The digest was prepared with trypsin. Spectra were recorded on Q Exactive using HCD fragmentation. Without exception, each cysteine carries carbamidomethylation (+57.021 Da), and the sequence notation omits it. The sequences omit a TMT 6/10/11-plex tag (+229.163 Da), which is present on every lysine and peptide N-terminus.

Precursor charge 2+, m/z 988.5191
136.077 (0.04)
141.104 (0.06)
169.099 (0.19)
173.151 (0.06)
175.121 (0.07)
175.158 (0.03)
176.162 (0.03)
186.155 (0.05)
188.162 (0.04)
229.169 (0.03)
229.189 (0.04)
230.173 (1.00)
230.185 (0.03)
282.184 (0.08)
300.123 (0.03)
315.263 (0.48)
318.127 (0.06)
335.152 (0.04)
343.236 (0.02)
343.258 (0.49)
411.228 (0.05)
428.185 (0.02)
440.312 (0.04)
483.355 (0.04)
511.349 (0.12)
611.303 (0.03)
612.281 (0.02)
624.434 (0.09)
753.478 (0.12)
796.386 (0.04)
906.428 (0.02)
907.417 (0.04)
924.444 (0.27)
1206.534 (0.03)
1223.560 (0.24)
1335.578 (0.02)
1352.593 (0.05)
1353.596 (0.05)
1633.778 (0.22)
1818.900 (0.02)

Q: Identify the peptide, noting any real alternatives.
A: LPAIEPSDQGQYLCR
Conf.: 99%

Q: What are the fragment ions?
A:
- whole tag, 230.173
- b1+, 343.258
- a1+, 315.263
- y7+, 924.444
- y10+, 1223.560
- y14+, 1633.778
- int PA, 169.099
- b5+, 753.478
- b3+, 511.349
- b4+, 624.434
- int PAI, 282.184
- y1+, 175.121
- int PA-CO, 141.104
- y2-NH3+, 318.127
- int PAIE, 411.228
- y11+ isotope, 1353.596
- y11+, 1352.593
- b2+, 440.312
- y6+, 796.386
- y2+, 335.152
- y7-NH3+, 907.417
- immonium Y, 136.077
- a3+, 483.355
- int PSD, 300.123
- y4+, 611.303
- y10-NH3+, 1206.534
- y10++, 612.281
- y11-NH3+, 1335.578
- int PSDQ, 428.185

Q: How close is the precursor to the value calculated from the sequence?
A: By calculation the m/z is 988.5091, which means an error of +10.1 ppm.